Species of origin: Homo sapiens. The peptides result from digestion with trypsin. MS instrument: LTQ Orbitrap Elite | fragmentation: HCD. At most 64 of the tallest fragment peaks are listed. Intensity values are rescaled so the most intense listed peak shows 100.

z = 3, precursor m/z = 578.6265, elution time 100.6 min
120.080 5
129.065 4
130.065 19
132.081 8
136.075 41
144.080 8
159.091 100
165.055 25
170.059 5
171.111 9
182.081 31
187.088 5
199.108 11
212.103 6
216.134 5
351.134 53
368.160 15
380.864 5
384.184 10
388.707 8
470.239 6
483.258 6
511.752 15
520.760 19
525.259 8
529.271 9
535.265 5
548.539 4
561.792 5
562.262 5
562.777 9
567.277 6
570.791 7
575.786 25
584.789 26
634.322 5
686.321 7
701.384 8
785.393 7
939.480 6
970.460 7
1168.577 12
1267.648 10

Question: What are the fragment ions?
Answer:
y1 +Y	182.081
y2 +W	368.160
b2 +TP	199.108
b4 +NA	384.184
b5 +V	483.258
b8++ +VGH	388.707
b9 +Y	939.480
b9++	470.239
b10++ +T	520.760
b11 +Q	1168.577
b11++	584.789
b12 +V	1267.648
b12++	634.322
b10-H2O++	511.752
b11-H2O++	575.786
a2	171.111
PN internal	212.103
imm(Y)	136.075
imm(W)	159.091

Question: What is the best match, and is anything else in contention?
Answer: TPNAVVGHYTQVVWY (99%)

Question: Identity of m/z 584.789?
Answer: It is b11++ at m/z 584.789: the first 11 residues (TPNAVVGHYTQ), charge 2+.

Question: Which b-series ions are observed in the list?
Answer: b2, b4, b5, b8, b9, b10, b11 and b12.

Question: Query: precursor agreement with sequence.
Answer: Calculated m/z: 578.6264; error: +0.2 ppm.